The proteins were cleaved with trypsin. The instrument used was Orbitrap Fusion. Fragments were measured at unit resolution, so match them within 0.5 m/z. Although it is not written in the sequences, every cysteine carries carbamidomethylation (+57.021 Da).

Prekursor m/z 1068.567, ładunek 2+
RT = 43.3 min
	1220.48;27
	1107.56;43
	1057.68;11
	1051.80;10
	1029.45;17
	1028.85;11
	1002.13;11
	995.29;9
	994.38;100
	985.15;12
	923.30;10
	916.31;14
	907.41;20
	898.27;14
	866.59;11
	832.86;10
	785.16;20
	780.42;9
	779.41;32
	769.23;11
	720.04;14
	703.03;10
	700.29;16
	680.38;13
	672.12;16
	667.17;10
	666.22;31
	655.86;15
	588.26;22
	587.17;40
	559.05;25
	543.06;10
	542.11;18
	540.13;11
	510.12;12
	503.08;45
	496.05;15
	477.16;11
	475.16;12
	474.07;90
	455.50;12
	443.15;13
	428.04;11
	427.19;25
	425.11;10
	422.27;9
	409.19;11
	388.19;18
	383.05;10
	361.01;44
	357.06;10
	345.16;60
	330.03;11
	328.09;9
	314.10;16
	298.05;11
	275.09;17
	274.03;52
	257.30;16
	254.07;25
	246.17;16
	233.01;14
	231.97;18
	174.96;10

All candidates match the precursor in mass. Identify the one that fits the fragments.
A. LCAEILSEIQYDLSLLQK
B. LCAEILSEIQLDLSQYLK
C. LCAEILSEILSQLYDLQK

The answer is LCAEILSEILSQLYDLQK, option C.

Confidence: 99%
Assignments: 274.03 = b2, 275.09 = y2, 345.16 = b3, 388.19 = y3, 474.07 = b4, 475.16 = b4 M+1, 503.08 = y4, 587.17 = b5, 666.22 = y5, 667.17 = y5 M+1, 700.29 = b6, 769.23 = b7-H2O, 779.41 = y6, 780.42 = y6 M+1, 898.27 = b8-H2O, 907.41 = y7, 916.31 = b8, 994.38 = y8, 995.29 = y8 M+1, 1029.45 = b9, 1107.56 = y9, 1220.48 = y10